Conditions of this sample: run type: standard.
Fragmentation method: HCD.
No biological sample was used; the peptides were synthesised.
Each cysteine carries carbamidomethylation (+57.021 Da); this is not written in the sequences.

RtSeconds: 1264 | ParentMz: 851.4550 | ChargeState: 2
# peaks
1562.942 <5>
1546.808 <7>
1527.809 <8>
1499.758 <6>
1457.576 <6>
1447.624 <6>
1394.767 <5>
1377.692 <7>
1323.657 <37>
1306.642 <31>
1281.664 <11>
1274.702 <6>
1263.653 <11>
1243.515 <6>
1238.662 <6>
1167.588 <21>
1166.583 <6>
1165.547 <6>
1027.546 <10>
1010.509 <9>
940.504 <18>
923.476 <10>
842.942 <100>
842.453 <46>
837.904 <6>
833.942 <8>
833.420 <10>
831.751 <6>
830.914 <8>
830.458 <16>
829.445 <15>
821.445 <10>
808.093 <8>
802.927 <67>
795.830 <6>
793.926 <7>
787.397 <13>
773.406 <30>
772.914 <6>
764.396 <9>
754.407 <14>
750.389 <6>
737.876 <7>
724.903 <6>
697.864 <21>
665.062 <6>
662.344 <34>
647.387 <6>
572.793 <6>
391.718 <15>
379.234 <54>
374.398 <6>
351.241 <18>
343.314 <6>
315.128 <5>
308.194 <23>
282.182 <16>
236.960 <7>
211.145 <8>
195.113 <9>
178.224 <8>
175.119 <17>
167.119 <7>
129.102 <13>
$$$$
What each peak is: a2 167.119; y1 175.119; b2 195.113; internal-PL 211.145; internal-PLA 282.182; b3 308.194; a4 351.241; b4 379.234; y13^2 662.344; y14^2 697.864; y15^2 754.407; b16^2 764.396; y16-H2O^2 793.926; y16^2 802.927; precursor-H2O^2 842.453; precursor-NH3^2 842.942; y9-NH3 923.476; y9 940.504; y10-NH3 1010.509; y10 1027.546; y13-NH3 1306.642; y13 1323.657; y14-NH3 1377.692; b16 1527.809
Best hit: PPLAPQASPAGTGPRER (90%)
Modified residues: none | Formula: C73H120N24O23 | Precursor mass error: -0.2 ppm | Intensity explained: 63% | Bond coverage: 7 of 16 | Stretches of unproven order: P5-A7, P9-E16